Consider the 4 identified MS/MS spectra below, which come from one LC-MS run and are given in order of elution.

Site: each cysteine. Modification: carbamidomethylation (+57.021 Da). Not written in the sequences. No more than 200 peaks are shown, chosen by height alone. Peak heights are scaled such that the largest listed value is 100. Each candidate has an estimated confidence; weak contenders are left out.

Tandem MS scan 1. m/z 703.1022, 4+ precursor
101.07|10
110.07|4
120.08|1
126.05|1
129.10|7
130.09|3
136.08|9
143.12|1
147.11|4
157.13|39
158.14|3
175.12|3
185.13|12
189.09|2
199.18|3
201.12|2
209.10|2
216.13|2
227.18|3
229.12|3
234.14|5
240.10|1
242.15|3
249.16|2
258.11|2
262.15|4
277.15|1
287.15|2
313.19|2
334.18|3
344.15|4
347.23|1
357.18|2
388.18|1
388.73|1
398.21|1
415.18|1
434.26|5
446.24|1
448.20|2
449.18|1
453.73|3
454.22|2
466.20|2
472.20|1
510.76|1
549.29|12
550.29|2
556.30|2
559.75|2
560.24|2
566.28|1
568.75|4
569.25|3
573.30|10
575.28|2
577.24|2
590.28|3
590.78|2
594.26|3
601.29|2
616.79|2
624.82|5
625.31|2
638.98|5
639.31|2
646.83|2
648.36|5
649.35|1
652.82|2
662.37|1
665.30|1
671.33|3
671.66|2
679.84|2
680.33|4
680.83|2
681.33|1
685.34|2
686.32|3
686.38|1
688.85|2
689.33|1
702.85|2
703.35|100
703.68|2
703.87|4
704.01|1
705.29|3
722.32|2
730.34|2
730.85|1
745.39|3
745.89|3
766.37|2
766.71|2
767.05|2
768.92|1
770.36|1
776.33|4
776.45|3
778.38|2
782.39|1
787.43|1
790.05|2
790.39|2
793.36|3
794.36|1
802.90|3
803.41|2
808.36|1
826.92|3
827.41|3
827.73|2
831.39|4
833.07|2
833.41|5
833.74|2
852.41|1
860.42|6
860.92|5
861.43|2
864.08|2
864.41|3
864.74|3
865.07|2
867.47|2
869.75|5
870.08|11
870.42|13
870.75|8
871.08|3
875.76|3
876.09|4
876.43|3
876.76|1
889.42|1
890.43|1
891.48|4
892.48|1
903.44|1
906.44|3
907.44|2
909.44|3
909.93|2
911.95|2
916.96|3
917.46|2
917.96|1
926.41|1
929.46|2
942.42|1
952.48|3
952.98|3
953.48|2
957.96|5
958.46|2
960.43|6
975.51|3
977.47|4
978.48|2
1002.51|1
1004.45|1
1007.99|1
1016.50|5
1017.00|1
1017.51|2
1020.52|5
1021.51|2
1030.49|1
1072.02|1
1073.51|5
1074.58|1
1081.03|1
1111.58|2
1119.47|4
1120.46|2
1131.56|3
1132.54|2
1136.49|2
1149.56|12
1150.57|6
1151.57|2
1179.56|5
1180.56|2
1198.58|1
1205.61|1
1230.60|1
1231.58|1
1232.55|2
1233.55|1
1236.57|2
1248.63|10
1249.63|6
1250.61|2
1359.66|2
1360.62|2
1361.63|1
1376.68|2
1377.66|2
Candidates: {"ALQEAHQQALDDLQVEEDKVN[Deamidated]SLSK": "confident"}
PTMs: deamidation on N21
Matched intensity: 45%
Bonds covered: 23 of 24
Species: Homo sapiens
Measured neutral mass: 2808.380 Da
Annotation: [(101.07, "imm. Q"), (110.07, "imm. H"), (129.10, "y1-18"), (130.09, "y1-17"), (147.11, "y1"), (157.13, "a2"), (158.14, "a2 M+1"), (185.13, "b2"), (201.12, "internal SL"), (209.10, "internal AH"), (216.13, "y2-18"), (229.12, "internal LD"), (234.14, "y2"), (240.10, "internal QE-18"), (242.15, "internal LQ"), (258.11, "internal QE"), (313.19, "b3"), (344.15, "internal LDD"), (347.23, "y3"), (357.18, "internal DLQ"), (388.73, "y7^2+"), (415.18, "internal ALDD"), (434.26, "y4"), (446.24, "y8^2+"), (453.73, "b8^2+"), (454.22, "b8^2+ M+1"), (466.20, "internal QEAH"), (472.20, "internal DDLQ"), (510.76, "y9^2+"), (549.29, "y5"), (550.29, "y5 M+1"), (566.28, "y10-18^2+"), (575.28, "y10^2+"), (624.82, "y11^2+"), (648.36, "y6"), (649.35, "y6 M+1"), (679.84, "y12-18^2+"), (680.33, "y12-17^2+"), (685.34, "y24^4+"), (688.85, "y12^2+"), (745.39, "y13^2+"), (745.89, "y13^2+ M+1"), (766.37, "y20^3+"), (766.71, "y20^3+ M+1"), (767.05, "y20^3+ M+2"), (776.45, "y7"), (778.38, "b7"), (790.05, "y21^3+"), (790.39, "y21^3+ M+1"), (802.90, "y14^2+"), (803.41, "y14^2+ M+1"), (833.07, "y22^3+"), (833.41, "y22^3+ M+1"), (833.74, "y22^3+ M+2"), (860.42, "y15^2+"), (860.92, "y15^2+ M+1"), (875.76, "y23^3+"), (876.09, "y23^3+ M+1"), (876.43, "y23^3+ M+2"), (876.76, "y23^3+ M+3"), (889.42, "b8-17"), (891.48, "y8"), (892.48, "y8 M+1"), (906.44, "b8"), (907.44, "b8 M+1"), (916.96, "y16^2+"), (917.46, "y16^2+ M+1"), (917.96, "y16^2+ M+2"), (952.48, "y17^2+"), (952.98, "y17^2+ M+1"), (953.48, "y17^2+ M+2"), (977.47, "b9"), (978.48, "b9 M+1"), (1002.51, "y9-18"), (1007.99, "y18-17^2+"), (1020.52, "y9"), (1072.02, "y19-17^2+"), (1131.56, "y10-18"), (1132.54, "y10-17"), (1149.56, "y10"), (1150.57, "y10 M+1"), (1151.57, "y10 M+2"), (1179.56, "b21-18^2+"), (1248.63, "y11"), (1249.63, "y11 M+1"), (1359.66, "y12-17"), (1376.68, "y12")]

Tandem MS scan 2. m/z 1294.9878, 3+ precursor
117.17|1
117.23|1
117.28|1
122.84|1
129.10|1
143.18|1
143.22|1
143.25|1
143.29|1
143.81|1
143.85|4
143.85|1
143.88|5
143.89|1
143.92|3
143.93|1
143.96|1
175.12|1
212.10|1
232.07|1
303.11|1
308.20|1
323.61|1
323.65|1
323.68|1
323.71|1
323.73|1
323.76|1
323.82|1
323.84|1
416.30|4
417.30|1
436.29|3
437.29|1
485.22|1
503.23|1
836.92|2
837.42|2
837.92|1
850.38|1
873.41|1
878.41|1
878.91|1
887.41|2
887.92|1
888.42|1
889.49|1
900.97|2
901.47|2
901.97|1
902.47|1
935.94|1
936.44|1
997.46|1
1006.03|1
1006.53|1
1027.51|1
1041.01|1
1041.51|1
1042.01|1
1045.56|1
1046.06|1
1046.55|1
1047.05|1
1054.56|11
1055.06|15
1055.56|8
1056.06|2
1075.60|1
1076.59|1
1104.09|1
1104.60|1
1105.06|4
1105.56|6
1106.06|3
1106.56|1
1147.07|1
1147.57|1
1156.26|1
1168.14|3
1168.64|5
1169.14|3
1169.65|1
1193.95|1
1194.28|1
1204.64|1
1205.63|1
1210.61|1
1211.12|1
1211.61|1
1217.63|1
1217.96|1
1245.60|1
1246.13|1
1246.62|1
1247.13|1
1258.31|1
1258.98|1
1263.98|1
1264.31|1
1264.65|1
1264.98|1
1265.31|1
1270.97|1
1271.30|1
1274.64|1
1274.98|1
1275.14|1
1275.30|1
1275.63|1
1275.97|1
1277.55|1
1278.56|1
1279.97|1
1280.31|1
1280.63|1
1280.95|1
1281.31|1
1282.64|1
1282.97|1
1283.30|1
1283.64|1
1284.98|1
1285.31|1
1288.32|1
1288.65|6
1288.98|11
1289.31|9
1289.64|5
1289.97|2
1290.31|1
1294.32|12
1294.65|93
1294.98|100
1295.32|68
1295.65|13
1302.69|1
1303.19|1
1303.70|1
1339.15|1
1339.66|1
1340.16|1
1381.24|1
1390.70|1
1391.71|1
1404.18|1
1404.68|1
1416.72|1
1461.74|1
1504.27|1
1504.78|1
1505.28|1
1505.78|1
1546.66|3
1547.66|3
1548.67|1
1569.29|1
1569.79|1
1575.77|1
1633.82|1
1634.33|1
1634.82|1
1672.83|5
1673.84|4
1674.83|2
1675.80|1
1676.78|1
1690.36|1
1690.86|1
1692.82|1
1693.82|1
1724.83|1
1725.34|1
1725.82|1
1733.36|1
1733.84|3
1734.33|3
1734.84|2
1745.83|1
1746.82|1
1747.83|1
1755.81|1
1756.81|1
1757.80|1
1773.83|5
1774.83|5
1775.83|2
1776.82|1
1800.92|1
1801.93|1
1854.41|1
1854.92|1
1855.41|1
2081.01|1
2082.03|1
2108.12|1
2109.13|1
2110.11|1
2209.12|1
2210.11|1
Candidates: {"ACALSIEESCRPGDKVPPIKPNAGEESVMNLDKLR with an M+2 precursor": "confident"}
PTMs: only the fixed ones
Matched intensity: 86%
Bonds covered: 22 of 34
Species: Homo sapiens
Measured neutral mass: 3881.942 Da (M+2 peak)
Annotation: [(175.12, "y1"), (212.10, "internal PN"), (232.07, "b2"), (303.11, "b3"), (308.20, "internal PPI"), (416.30, "y3"), (417.30, "y3 M+1"), (436.29, "internal PPIK"), (437.29, "internal PPIK M+1"), (485.22, "b5-18"), (503.23, "b5"), (836.92, "y15^2+"), (837.42, "y15^2+ M+1"), (837.92, "y15^2+ M+2"), (878.41, "b16-18^2+"), (878.91, "b16-18^2+ M+1"), (887.41, "b16^2+"), (887.92, "b16^2+ M+1"), (888.42, "b16^2+ M+2"), (889.49, "y7"), (900.97, "y16^2+"), (901.47, "y16^2+ M+1"), (901.97, "y16^2+ M+2"), (902.47, "y16^2+ M+3"), (935.94, "b17^2+"), (936.44, "b17^2+ M+1"), (1006.03, "y18^2+"), (1006.53, "y18^2+ M+1"), (1041.01, "b19^2+"), (1041.51, "b19^2+ M+1"), (1042.01, "b19^2+ M+2"), (1045.56, "y19-18^2+"), (1046.06, "y19-18^2+ M+1"), (1054.56, "y19^2+"), (1055.06, "y19^2+ M+1"), (1055.56, "y19^2+ M+2"), (1056.06, "y19^2+ M+3"), (1075.60, "y9"), (1104.09, "y20^2+"), (1104.60, "y20^2+ M+1"), (1105.06, "b20^2+"), (1105.56, "b20^2+ M+1"), (1106.06, "b20^2+ M+2"), (1106.56, "b20^2+ M+3"), (1168.14, "y21^2+"), (1168.64, "y21^2+ M+1"), (1169.14, "y21^2+ M+2"), (1169.65, "y21^2+ M+3"), (1204.64, "y10"), (1205.63, "y10 M+1"), (1210.61, "b22^2+"), (1211.12, "b22^2+ M+1"), (1211.61, "b22^2+ M+2"), (1246.13, "b23^2+"), (1246.62, "b23^2+ M+1"), (1247.13, "b23^2+ M+2"), (1274.64, "b24^2+"), (1275.14, "b24^2+ M+1"), (1275.63, "b24^2+ M+2"), (1277.55, "b11"), (1278.56, "b11 M+1"), (1288.32, "prec-18^3+"), (1288.65, "prec-17^3+"), (1288.98, "prec-17^3+ M+1"), (1289.31, "prec-17^3+ M+2"), (1289.64, "prec-17^3+ M+3"), (1294.32, "prec^3+"), (1294.65, "prec^3+ M+1"), (1294.98, "prec^3+ M+2"), (1295.32, "prec^3+ M+3"), (1302.69, "y24^2+"), (1303.19, "y24^2+ M+1"), (1303.70, "y24^2+ M+2"), (1339.15, "b25^2+"), (1339.66, "b25^2+ M+1"), (1340.16, "b25^2+ M+2"), (1390.70, "y12"), (1391.71, "y12 M+1"), (1461.74, "y13"), (1504.27, "y27^2+"), (1504.78, "y27^2+ M+1"), (1505.28, "y27^2+ M+2"), (1505.78, "y27^2+ M+3"), (1546.66, "b14"), (1547.66, "b14 M+1"), (1548.67, "b14 M+2"), (1575.77, "y14"), (1672.83, "y15"), (1673.84, "y15 M+1"), (1674.83, "y15 M+2"), (1675.80, "b31^2+"), (1733.36, "y31^2+"), (1745.83, "a16"), (1746.82, "a16 M+1"), (1747.83, "a16 M+2"), (1755.81, "b16-18"), (1756.81, "b16-17"), (1757.80, "b16-17 M+1"), (1773.83, "b16"), (1774.83, "b16 M+1"), (1775.83, "b16 M+2"), (1776.82, "b16 M+3"), (1800.92, "y16"), (1801.93, "y16 M+1"), (2081.01, "b19"), (2082.03, "b19 M+1"), (2108.12, "y19"), (2109.13, "y19 M+1"), (2209.12, "b20"), (2210.11, "b20 M+1")]

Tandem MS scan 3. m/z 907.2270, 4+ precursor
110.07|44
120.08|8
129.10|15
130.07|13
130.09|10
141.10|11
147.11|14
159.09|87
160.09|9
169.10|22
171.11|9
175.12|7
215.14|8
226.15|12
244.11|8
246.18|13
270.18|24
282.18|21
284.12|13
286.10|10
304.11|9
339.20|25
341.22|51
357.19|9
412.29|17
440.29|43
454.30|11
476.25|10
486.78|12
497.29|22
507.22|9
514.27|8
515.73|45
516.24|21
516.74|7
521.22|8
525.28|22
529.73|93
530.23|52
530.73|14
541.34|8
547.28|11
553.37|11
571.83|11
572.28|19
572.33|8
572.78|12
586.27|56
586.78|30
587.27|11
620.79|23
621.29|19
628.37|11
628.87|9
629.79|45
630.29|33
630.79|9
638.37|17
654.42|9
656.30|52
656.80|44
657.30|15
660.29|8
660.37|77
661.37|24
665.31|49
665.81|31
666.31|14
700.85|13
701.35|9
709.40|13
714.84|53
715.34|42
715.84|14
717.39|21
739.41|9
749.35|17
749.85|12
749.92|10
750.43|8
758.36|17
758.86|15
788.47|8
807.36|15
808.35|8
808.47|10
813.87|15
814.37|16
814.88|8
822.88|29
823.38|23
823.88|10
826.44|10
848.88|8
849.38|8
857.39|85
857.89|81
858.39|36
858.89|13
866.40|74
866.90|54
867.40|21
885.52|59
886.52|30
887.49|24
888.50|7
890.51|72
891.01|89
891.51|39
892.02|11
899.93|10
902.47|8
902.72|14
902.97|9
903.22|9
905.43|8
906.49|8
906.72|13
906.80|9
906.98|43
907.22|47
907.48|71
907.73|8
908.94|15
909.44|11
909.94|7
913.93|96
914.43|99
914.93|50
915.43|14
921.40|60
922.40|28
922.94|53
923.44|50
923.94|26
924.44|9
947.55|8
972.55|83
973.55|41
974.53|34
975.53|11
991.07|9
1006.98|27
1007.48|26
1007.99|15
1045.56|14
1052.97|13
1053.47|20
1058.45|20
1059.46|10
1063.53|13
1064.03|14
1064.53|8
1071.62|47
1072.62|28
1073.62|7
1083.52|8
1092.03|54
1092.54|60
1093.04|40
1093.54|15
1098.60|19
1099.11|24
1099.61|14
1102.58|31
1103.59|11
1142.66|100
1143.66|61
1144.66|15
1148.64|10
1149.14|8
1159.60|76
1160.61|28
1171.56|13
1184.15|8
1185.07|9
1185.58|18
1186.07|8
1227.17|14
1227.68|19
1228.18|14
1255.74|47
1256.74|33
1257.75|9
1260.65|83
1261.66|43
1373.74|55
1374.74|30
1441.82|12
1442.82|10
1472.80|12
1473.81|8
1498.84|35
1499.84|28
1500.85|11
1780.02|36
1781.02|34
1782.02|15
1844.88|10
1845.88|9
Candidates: {"NRGSNMFNHLSAVSESIPALGWIAVSPKPGPYVK with an M+2 precursor": "confident"}
PTMs: none
Matched intensity: 78%
Bonds covered: 24 of 33
Species: Homo sapiens
Measured neutral mass: 3624.879 Da (M+2 peak)
Annotation: [(110.07, "imm. H"), (120.08, "imm. F"), (129.10, "y1-18"), (130.09, "y1-17"), (141.10, "internal PA-28"), (147.11, "y1"), (159.09, "imm. W"), (160.09, "imm. W M+1"), (169.10, "internal PA"), (171.11, "internal AV"), (226.15, "internal PK"), (244.11, "internal GW"), (246.18, "y2"), (282.18, "internal IPA"), (286.10, "internal SES-18"), (304.11, "internal SES"), (339.20, "internal PALG"), (357.19, "internal LGW"), (486.78, "y9^2+"), (514.27, "internal PGPYV"), (521.22, "b9-17^2+"), (525.28, "internal PALGW"), (529.73, "b9^2+"), (530.23, "b9^2+ M+1"), (530.73, "b9^2+ M+2"), (571.83, "y11^2+"), (572.33, "y11^2+ M+1"), (586.27, "b10^2+"), (586.78, "b10^2+ M+1"), (587.27, "b10^2+ M+2"), (620.79, "b11-18^2+"), (621.29, "b11-18^2+ M+1"), (628.37, "y12^2+"), (628.87, "y12^2+ M+1"), (629.79, "b11^2+"), (630.29, "b11^2+ M+1"), (630.79, "b11^2+ M+2"), (638.37, "internal PALGWI"), (656.30, "b12-18^2+"), (656.80, "b12-18^2+ M+1"), (657.30, "b12-18^2+ M+2"), (660.29, "b6"), (660.37, "y6"), (661.37, "y6 M+1"), (665.31, "b12^2+"), (665.81, "b12^2+ M+1"), (666.31, "b12^2+ M+2"), (714.84, "b13^2+"), (715.34, "b13^2+ M+1"), (715.84, "b13^2+ M+2"), (749.35, "b14-18^2+"), (749.85, "b14-18^2+ M+1"), (749.92, "y14^2+"), (750.43, "y14^2+ M+1"), (758.36, "b14^2+"), (758.86, "b14^2+ M+1"), (788.47, "y7"), (807.36, "b7"), (808.35, "b7 M+1"), (813.87, "b15-18^2+"), (814.37, "b15-18^2+ M+1"), (814.88, "b15-18^2+ M+2"), (822.88, "b15^2+"), (823.38, "b15^2+ M+1"), (823.88, "b15^2+ M+2"), (857.39, "b16-18^2+"), (857.89, "b16-18^2+ M+1"), (858.39, "b16-18^2+ M+2"), (858.89, "b16-18^2+ M+3"), (866.40, "b16^2+"), (866.90, "b16^2+ M+1"), (867.40, "b16^2+ M+2"), (885.52, "y8"), (886.52, "y8 M+1"), (890.51, "y17^2+"), (891.01, "y17^2+ M+1"), (891.51, "y17^2+ M+2"), (892.02, "y17^2+ M+3"), (902.47, "prec-17^4+"), (902.72, "prec-17^4+ M+1"), (902.97, "prec-17^4+ M+2"), (903.22, "prec-17^4+ M+3"), (906.72, "prec^4+"), (906.98, "prec^4+ M+1"), (907.22, "prec^4+ M+2"), (907.48, "prec^4+ M+3"), (913.93, "b17-18^2+"), (914.43, "b17-18^2+ M+1"), (914.93, "b17-18^2+ M+2"), (915.43, "b17-18^2+ M+3"), (921.40, "b8"), (922.40, "b8 M+1"), (922.94, "b17^2+"), (923.44, "b17^2+ M+1"), (923.94, "b17^2+ M+2"), (924.44, "b17^2+ M+3"), (972.55, "y9"), (973.55, "y9 M+1"), (1006.98, "b19^2+"), (1007.48, "b19^2+ M+1"), (1007.99, "b19^2+ M+2"), (1058.45, "b9"), (1059.46, "b9 M+1"), (1063.53, "b20^2+"), (1064.03, "b20^2+ M+1"), (1064.53, "b20^2+ M+2"), (1071.62, "y10"), (1072.62, "y10 M+1"), (1073.62, "y10 M+2"), (1083.52, "b21-17^2+"), (1092.03, "b21^2+"), (1092.54, "b21^2+ M+1"), (1093.04, "b21^2+ M+2"), (1093.54, "b21^2+ M+3"), (1098.60, "y21^2+"), (1099.11, "y21^2+ M+1"), (1099.61, "y21^2+ M+2"), (1142.66, "y11"), (1143.66, "y11 M+1"), (1144.66, "y11 M+2"), (1185.07, "b22^2+"), (1185.58, "b22^2+ M+1"), (1186.07, "b22^2+ M+2"), (1227.17, "y24^2+"), (1227.68, "y24^2+ M+1"), (1228.18, "y24^2+ M+2"), (1255.74, "y12"), (1256.74, "y12 M+1"), (1257.75, "y12 M+2"), (1441.82, "y13"), (1442.82, "y13 M+1"), (1498.84, "y14"), (1499.84, "y14 M+1"), (1500.85, "y14 M+2"), (1780.02, "y17"), (1781.02, "y17 M+1"), (1782.02, "y17 M+2"), (1844.88, "b17"), (1845.88, "b17 M+1")]

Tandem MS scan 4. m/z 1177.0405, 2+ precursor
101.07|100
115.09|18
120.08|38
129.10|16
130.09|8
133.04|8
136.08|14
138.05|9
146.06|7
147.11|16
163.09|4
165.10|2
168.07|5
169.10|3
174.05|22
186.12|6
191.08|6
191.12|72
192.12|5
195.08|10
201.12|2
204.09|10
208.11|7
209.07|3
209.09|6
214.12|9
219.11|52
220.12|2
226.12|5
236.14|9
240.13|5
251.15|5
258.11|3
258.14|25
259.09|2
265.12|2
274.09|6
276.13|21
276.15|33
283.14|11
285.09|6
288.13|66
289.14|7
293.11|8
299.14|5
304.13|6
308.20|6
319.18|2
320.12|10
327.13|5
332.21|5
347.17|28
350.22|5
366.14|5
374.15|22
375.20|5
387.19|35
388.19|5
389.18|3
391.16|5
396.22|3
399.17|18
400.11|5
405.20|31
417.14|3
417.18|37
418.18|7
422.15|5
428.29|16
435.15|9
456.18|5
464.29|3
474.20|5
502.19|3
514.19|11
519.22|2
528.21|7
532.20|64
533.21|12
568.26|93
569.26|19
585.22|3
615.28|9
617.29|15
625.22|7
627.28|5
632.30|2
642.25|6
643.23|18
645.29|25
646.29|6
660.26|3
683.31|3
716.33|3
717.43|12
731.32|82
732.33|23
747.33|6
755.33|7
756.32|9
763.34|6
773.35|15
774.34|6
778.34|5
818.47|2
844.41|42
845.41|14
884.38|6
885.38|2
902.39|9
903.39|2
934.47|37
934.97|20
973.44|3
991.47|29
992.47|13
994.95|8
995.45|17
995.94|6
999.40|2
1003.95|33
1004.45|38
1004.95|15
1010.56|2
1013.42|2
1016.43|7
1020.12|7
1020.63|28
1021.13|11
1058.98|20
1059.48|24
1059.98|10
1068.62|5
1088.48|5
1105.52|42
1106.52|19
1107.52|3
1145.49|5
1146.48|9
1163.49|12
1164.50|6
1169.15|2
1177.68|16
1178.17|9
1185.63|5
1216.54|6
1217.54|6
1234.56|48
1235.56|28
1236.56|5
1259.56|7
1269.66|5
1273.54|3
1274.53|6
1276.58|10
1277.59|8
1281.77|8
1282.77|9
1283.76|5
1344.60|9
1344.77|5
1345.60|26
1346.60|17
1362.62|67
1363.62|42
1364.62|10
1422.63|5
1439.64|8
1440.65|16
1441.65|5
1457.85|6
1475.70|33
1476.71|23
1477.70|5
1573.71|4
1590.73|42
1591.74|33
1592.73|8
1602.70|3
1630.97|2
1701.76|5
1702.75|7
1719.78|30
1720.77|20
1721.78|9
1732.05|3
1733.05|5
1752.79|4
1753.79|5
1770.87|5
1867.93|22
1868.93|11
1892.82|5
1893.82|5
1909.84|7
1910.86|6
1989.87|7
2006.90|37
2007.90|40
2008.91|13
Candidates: {"AFQPW[Trp->Kynurenin]EDIQENFLYYEEK": "probable"}
PTMs: oxidation to kynurenine on W5
Matched intensity: 67%
Bonds covered: 15 of 17
Species: Homo sapiens
Measured neutral mass: 2352.066 Da
Annotation: [(101.07, "imm. Q"), (120.08, "imm. F"), (129.10, "y1-18"), (130.09, "y1-17"), (136.08, "imm. Y"), (147.11, "y1"), (191.12, "a2"), (192.12, "a2 M+1"), (219.11, "b2"), (220.12, "b2 M+1"), (226.12, "internal QP"), (258.11, "internal QE"), (258.14, "y2-18"), (259.09, "internal EE"), (265.12, "internal YE-28"), (276.13, "internal FQ"), (276.15, "y2"), (288.13, "internal PW[Trp->Kynurenin]"), (289.14, "internal PW[Trp->Kynurenin] M+1"), (293.11, "internal YE"), (299.14, "internal YY-28"), (319.18, "a3"), (320.12, "internal W[Trp->Kynurenin]E"), (327.13, "internal YY"), (347.17, "b3"), (375.20, "internal NFL"), (387.19, "y3-18"), (388.19, "y3-18 M+1"), (391.16, "internal ENF"), (399.17, "internal PW[Trp->Kynurenin]E-18"), (405.20, "y3"), (417.18, "internal PW[Trp->Kynurenin]E"), (418.18, "internal PW[Trp->Kynurenin]E M+1"), (422.15, "internal YEE"), (435.15, "internal W[Trp->Kynurenin]ED"), (456.18, "internal YYE"), (519.22, "internal QENF"), (532.20, "internal PW[Trp->Kynurenin]ED"), (533.21, "internal PW[Trp->Kynurenin]ED M+1"), (568.26, "y4"), (569.26, "internal LYYE"), (585.22, "internal YYEE"), (645.29, "internal PW[Trp->Kynurenin]EDI"), (646.29, "internal PW[Trp->Kynurenin]EDI M+1"), (731.32, "y5"), (732.33, "y5 M+1"), (763.34, "b6"), (773.35, "internal PW[Trp->Kynurenin]EDIQ"), (774.34, "internal PW[Trp->Kynurenin]EDIQ M+1"), (844.41, "y6"), (845.41, "y6 M+1"), (973.44, "b8-18"), (991.47, "y7"), (992.47, "y7 M+1"), (994.95, "y15-18^2+"), (995.45, "y15-17^2+"), (995.94, "y15-17^2+ M+1"), (1003.95, "y15^2+"), (1004.45, "y15^2+ M+1"), (1004.95, "y15^2+ M+2"), (1058.98, "y16-18^2+"), (1059.48, "y16-18^2+ M+1"), (1059.98, "y16-18^2+ M+2"), (1105.52, "y8"), (1106.52, "y8 M+1"), (1107.52, "y8 M+2"), (1216.54, "y9-18"), (1217.54, "y9-18 M+1"), (1234.56, "y9"), (1235.56, "y9 M+1"), (1236.56, "y9 M+2"), (1345.60, "y10-17"), (1346.60, "y10-17 M+1"), (1475.70, "y11"), (1476.71, "y11 M+1"), (1477.70, "y11 M+2"), (1573.71, "y12-17"), (1590.73, "y12"), (1591.74, "y12 M+1"), (1592.73, "y12 M+2"), (1701.76, "y13-18"), (1702.75, "y13-17"), (1719.78, "y13"), (1720.77, "y13 M+1"), (1721.78, "y13 M+2"), (1892.82, "y14-17"), (1893.82, "y14-17 M+1"), (1909.84, "y14"), (1910.86, "y14 M+1"), (1989.87, "y15-17"), (2006.90, "y15"), (2007.90, "y15 M+1"), (2008.91, "y15 M+2")]

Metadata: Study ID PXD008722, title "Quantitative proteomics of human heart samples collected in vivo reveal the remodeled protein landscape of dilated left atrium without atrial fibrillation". The sample under study is from Homo sapiens. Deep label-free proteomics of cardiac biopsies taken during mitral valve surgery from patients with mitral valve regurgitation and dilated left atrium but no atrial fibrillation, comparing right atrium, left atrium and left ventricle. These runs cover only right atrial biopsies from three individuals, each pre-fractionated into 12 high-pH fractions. Sample conditions: material: right atrium biopsy; clinical group: mitral valve regurgitation; fraction: 7. The protease used was trypsin. How were the spectra acquired? On Q Exactive, using HCD.